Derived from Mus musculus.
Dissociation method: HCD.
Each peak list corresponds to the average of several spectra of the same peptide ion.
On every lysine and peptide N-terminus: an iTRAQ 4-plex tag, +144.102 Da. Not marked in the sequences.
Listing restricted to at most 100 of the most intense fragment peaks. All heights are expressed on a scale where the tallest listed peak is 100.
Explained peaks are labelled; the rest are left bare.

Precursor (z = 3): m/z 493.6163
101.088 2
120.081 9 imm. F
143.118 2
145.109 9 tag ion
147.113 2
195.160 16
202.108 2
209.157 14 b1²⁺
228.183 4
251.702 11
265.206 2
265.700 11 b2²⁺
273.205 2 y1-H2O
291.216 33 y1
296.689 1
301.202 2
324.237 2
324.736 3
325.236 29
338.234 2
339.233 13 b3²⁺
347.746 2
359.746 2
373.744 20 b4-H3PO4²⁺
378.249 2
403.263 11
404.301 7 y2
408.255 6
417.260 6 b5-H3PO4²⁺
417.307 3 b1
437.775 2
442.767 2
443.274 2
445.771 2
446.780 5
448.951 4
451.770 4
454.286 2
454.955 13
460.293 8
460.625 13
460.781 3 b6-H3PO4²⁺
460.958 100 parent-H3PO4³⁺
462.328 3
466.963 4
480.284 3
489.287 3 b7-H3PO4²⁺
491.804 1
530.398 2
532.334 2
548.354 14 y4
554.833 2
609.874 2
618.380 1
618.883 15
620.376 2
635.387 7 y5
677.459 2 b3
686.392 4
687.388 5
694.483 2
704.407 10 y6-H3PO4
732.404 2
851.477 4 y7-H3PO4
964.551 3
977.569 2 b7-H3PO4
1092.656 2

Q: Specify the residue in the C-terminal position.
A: Lysine (K)

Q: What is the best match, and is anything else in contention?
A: KLFS[+79.9663]SSGLK (95%)

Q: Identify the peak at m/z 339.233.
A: What appears at m/z 339.233 is b3²⁺, namely the first 3 residues (KLF), charge 2+.

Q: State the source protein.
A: A-kinase anchor protein 12 (Akap12, Q9WTQ5), residues 502 to 510.

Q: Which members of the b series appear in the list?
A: b1, b2 and b3.

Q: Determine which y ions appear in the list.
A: y1, y2, y4 and y5.